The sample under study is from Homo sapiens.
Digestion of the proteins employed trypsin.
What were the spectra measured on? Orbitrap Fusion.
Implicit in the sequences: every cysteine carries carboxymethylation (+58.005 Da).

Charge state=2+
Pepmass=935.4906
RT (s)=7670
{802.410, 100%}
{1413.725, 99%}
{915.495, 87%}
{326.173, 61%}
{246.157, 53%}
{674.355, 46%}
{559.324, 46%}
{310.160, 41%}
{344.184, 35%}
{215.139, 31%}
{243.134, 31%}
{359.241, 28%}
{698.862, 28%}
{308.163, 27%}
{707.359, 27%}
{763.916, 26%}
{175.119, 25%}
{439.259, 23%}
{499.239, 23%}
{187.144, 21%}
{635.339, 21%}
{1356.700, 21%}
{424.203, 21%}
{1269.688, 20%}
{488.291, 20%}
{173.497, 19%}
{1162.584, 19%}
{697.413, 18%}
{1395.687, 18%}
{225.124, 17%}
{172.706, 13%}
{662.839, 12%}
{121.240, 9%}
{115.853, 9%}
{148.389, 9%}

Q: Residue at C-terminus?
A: Arginine (R).

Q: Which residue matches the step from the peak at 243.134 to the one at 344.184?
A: Measured gap 101.050 versus residue mass 101.048: a match to threonine (T).

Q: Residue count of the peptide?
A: It has 15 residues.

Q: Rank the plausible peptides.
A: ELTIGSK[Biotin]LQDAEIAR
Conf.: good, 90%
Lower-ranked matches: nothing close

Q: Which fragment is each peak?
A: 175.119 -> y1, 246.157 -> y2, 359.241 -> y3, 488.291 -> y4, 559.324 -> y5, 674.355 -> y6, 802.410 -> y7, 915.495 -> y8, 1269.688 -> y9, 635.339 -> y9^2, 1356.700 -> y10, 1413.725 -> y11, 707.359 -> y11^2, 763.916 -> y12^2, 243.134 -> b2, 344.184 -> b3, 698.862 -> y11-17^2, 225.124 -> b2-18, 326.173 -> b3-18, 439.259 -> b4-18, 215.139 -> a2, 499.239 -> internal GSK[Biotin]

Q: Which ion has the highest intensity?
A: The peak at m/z 802.410 is assigned to y7, which represents the last 7 residues (QDAEIAR), charge 1+.

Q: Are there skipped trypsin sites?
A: No site was missed.

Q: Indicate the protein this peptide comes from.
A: Protein S100-A6 (S100A6, P06703), residues 41 to 55.

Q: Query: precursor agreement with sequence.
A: The m/z calculates to 935.4906, so the error is 0.0 ppm.